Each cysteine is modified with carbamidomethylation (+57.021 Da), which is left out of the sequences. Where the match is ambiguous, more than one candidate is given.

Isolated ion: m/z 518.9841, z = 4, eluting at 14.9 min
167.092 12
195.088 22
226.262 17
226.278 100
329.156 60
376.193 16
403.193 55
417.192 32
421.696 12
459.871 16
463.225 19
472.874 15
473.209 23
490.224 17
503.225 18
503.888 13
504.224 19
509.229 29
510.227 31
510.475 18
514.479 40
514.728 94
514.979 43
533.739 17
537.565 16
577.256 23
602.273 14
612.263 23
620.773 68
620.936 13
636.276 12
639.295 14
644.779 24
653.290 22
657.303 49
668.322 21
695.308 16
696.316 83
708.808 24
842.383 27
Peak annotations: b_3-H2O++ = 167.092, int HG = 195.088, y_7++ = 329.156, y_4 = 376.193, b_9++ = 417.192, y_9++ = 421.696, y_14+++ = 459.871, y_5 = 463.225, b_15+++ = 472.874, b_15+++ iso1 = 473.209, y_10++ = 490.224, y_6-NH3 = 503.225, b_11++ = 504.224, precursor-H2O++++ = 514.479, precursor-NH3++++ = 514.728, precursor-NH3++++ iso1 = 514.979, y_11++ = 533.739, b_17+++ = 537.565, y_12++ = 577.256, y_13-NH3++ = 612.263, y_13++ = 620.773, b_7 = 639.295, b_14++ = 644.779, y_7 = 657.303, a_8 = 668.322, b_8 = 696.316, b_15++ = 708.808, y_9 = 842.383
Putative peptide: GRHGSGSGHSSSHGQHGSGSGR [99%]
Modified residues: none
Chemical formula: C78H121N37O31
Error: +2.1 ppm
Share of listed intensity explained: 72%
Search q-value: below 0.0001
From protein: Hornerin (HRNR, Q86YZ3)
Protein positions: 2186-2207
Protein's organism: Homo sapiens

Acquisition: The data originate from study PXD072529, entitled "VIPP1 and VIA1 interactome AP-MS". Species in the dataset: Synechocystis sp. PCC 6803 and Chlamydomonas reinhardtii. The study identifies interaction partners of the chloroplast protein VIA1 and the thylakoid remodelling factor VIPP1, using FLAG and anti-VIPP1 co-immunoprecipitation with mass spectrometry in Chlamydomonas reinhardtii under standard and high light, in wild type and via1 backgrounds, with bead-only or untagged controls. A FLAG IP of a tagged VIA1 ortholog in Synechocystis sp. PCC 6803 tests conservation. Recorded for this sample: extract: co-immunoprecipitation eluate, in-gel trypsin digest. The proteins had been digested by trypsin. Fragmentation type: HCD.